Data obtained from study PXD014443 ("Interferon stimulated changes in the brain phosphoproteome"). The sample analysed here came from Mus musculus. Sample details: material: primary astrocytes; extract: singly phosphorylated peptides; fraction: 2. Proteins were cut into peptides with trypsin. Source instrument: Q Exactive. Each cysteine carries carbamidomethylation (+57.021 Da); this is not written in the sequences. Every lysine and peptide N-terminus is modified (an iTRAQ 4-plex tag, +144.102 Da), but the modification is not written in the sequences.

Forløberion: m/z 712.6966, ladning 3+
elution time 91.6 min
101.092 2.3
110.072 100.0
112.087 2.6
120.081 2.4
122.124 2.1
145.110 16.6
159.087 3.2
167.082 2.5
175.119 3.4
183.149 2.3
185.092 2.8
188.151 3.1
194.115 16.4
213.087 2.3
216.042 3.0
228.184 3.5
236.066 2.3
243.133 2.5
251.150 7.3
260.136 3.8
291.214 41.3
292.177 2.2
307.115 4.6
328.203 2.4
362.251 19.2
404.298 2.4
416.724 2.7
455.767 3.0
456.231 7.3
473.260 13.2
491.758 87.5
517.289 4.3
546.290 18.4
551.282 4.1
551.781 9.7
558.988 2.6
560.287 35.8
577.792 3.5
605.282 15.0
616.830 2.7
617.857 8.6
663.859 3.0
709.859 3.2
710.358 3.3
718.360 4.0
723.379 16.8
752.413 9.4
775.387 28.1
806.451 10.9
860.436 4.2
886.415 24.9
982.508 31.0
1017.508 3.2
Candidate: DGRPLSPDHLEGLY(ph)AK
Estimated confidence: firm
PTMs: phosphorylation on Y14 | Share of listed intensity explained: 78% | Source protein: Partitioning defective 3 homolog B (Pard3b, Q9CSB4) | Stretches of unproven order: G2-R3, P4-D8
Fragment matches: {"110.07": "H immonium", "112.09": "R-17 immonium", "145.11": "intact tag", "167.08": "SP-18 internal", "185.09": "SP internal", "213.09": "PD internal", "216.04": "Y(ph) immonium", "243.13": "LE internal", "251.15": "HL internal", "260.14": "b1", "291.21": "y1", "362.25": "y2", "456.23": "b3-17", "473.26": "b3", "491.76": "b8^2+", "551.28": "b9-18^2+", "560.29": "b9^2+", "577.79": "y8^2+", "605.28": "y3", "616.83": "b10^2+", "709.86": "b12^2+", "710.36": "b12^2+ isotope", "718.36": "y4", "752.41": "b6-18", "775.39": "y5", "886.42": "y6-18", "982.51": "b8", "1017.51": "y7"}